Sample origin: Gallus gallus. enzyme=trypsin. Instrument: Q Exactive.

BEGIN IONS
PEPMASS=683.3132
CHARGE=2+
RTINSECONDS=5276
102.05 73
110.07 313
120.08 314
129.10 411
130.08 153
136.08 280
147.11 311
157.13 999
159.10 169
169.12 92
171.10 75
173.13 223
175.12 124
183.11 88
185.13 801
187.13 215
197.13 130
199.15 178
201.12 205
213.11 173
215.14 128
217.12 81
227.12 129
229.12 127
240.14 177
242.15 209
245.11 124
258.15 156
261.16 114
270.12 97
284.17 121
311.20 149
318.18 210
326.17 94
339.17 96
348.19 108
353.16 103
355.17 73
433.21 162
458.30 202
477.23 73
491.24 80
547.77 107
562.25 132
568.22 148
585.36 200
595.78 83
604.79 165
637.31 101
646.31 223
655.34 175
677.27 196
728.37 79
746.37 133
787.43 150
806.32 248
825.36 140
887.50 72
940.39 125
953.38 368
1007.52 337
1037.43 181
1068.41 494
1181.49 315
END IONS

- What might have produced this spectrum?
  ALLDFEDEDGNK, almost certain

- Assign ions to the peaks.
  157.13 is a2+, 185.13 is b2+, 1068.41 is y9+, 953.38 is y8+, 1181.49 is y10+, 120.08 is Imm-F, 147.11 is y1+, 806.32 is y7+, 318.18 is y3+, 677.27 is y6+, 433.21 is y4+, 562.25 is y5+, 261.16 is y2+
Apparently also in the isolation window: TNHIGHTGYLNTVTVSPDGSLC(mmts)ASGGK (4+), giving 348.19 is y4+, 353.16 is b3+, 568.22 is y6+, 825.36 is y9+, 940.39 is y10+, 1037.43 is y11+